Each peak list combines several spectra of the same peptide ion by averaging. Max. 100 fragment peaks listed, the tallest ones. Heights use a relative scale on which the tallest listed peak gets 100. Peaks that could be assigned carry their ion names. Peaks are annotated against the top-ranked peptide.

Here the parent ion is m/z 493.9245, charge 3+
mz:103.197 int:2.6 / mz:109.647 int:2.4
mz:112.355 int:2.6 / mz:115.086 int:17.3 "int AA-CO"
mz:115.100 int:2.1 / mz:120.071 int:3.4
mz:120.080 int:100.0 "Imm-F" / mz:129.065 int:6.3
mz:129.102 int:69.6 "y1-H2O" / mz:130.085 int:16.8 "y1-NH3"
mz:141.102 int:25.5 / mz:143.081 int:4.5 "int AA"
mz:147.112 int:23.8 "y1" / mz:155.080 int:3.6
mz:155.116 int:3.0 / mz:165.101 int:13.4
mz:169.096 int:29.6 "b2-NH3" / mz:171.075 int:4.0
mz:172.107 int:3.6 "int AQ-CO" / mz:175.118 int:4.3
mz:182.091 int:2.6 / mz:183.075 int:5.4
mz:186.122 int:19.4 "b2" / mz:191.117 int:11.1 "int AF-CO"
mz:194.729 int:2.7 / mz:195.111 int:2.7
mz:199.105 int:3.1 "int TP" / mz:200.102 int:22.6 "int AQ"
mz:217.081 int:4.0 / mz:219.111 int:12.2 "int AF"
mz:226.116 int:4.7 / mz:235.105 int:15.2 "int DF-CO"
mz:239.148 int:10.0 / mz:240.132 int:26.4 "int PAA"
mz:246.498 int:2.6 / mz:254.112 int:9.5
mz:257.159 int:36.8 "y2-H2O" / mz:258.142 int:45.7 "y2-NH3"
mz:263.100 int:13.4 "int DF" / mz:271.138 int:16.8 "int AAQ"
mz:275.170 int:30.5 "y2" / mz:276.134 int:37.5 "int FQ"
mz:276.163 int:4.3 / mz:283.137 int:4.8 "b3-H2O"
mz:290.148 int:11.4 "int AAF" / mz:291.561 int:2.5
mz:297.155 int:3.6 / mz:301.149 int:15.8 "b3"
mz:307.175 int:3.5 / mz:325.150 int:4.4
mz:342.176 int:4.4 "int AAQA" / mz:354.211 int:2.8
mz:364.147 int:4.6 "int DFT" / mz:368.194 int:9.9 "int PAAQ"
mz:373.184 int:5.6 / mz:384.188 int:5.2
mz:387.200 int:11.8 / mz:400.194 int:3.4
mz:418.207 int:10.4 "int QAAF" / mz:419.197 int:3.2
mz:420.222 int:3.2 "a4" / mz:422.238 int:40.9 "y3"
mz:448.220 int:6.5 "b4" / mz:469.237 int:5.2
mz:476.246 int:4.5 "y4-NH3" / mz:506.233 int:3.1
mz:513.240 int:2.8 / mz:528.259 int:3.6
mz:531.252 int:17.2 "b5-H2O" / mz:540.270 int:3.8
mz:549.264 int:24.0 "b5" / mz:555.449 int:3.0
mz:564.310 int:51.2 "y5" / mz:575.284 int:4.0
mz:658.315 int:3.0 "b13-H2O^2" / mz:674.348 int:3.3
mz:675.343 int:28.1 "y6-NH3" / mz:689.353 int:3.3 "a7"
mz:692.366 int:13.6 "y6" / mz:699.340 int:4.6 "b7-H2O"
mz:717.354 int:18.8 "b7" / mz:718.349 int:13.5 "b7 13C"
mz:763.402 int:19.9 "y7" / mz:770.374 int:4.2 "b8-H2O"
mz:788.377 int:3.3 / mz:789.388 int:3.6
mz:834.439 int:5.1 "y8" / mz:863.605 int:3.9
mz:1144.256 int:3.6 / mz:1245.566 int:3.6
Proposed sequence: GKDFTPAAQAAFQK, very strong, 99%
Mods: none
Molecular formula: C67H102N18O20
Calculated monoisotopic mass: 1478.7518 Da
Residues whose order the peaks leave open: G1-K2

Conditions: Source species: Mus musculus. Fragmented using HCD.